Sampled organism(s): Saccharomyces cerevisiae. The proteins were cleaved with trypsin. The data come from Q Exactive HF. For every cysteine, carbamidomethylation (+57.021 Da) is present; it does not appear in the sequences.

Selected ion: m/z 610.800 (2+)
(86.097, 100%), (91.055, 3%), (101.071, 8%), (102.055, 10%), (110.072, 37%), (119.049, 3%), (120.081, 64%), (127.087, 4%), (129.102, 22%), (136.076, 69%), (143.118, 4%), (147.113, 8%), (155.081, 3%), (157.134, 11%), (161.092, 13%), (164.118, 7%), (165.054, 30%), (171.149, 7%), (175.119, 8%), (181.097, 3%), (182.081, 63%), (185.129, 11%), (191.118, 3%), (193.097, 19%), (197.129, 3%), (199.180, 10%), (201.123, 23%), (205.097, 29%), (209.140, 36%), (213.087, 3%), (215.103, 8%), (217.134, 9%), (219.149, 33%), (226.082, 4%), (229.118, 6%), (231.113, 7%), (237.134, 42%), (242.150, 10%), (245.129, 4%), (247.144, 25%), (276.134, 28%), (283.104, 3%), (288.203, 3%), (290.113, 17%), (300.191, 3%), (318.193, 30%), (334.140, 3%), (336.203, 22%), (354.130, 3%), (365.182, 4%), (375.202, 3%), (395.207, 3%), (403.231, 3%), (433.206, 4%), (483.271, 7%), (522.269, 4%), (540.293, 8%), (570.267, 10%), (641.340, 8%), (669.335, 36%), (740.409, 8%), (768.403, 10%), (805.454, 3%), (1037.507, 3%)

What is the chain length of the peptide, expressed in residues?
Length: 11 residues.

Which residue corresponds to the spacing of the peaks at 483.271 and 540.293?
Gap of 57.022 observed, consistent with residue mass 57.021 for glycine (G).

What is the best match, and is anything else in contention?
HVVFGEVVDGY, 0.99

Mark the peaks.
102.06 is immonium E | 110.07 is immonium H | 120.08 is immonium F | 136.08 is immonium Y | 182.08 is y1 | 201.12 is internal EV-CO | 205.10 is internal FG | 209.14 is a2 | 215.10 is internal VD | 219.15 is internal VF-CO | 229.12 is internal EV | 237.13 is b2 | 247.14 is internal VF | 318.19 is b3-H2O | 334.14 is internal FGE | 336.20 is b3 | 354.13 is y3 | 403.23 is internal VVFG | 433.21 is internal VFGE | 483.27 is b4 | 540.29 is b5 | 641.34 is a6 | 669.34 is b6 | 740.41 is a7 | 768.40 is b7

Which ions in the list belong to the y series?
y1 and y3.

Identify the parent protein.
Peptidyl-prolyl cis-trans isomerase (CPR1, P14832), residues 124 to 134.

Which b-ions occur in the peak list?
b2, b3, b4, b5, b6 and b7.

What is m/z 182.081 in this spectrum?
The annotation at m/z 182.081 is y1, which stands for the last residue (Y), charge 1+.